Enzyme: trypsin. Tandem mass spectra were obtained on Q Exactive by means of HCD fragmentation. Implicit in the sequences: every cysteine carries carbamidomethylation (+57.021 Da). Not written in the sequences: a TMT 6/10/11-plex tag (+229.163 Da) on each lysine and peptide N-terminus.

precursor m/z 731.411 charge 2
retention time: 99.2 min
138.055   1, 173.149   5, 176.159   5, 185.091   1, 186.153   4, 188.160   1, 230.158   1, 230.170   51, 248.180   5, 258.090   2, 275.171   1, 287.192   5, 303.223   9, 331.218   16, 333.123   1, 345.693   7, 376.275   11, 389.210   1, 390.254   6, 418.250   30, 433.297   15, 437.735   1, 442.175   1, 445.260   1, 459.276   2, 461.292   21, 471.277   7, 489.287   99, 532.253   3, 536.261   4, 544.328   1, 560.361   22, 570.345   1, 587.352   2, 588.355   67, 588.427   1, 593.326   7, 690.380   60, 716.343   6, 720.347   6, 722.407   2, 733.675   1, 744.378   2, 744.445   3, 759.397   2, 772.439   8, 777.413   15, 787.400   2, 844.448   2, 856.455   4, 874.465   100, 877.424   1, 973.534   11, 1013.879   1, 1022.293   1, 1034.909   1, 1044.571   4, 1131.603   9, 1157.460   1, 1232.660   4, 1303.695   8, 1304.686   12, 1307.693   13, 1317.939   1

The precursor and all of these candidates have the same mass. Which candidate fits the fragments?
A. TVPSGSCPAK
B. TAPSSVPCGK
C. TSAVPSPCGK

Result: C, TSAVPSPCGK. Matched b and y ions per candidate: 3 for A, 7 for B and 16 for C.

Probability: 0.99
Annotated peaks: 185.091 = int(PS), 230.170 = cleaved tag, 258.090 = int(PC), 303.223 = a1, 331.218 = b1, 376.275 = y1, 389.210 = y5++, 390.254 = a2, 418.250 = b2, 433.297 = y2, 437.735 = y6++, 442.175 = int(PSPC), 461.292 = a3, 471.277 = b3-H2O, 489.287 = b3, 560.361 = a4, 570.345 = b4-H2O, 588.355 = b4, 593.326 = y3, 690.380 = y4, 722.407 = precursor-H2O++, 744.445 = a6, 759.397 = y5-H2O, 772.439 = b6, 777.413 = y5, 856.455 = y6-H2O, 874.465 = y6, 973.534 = y7, 1044.571 = y8, 1131.603 = y9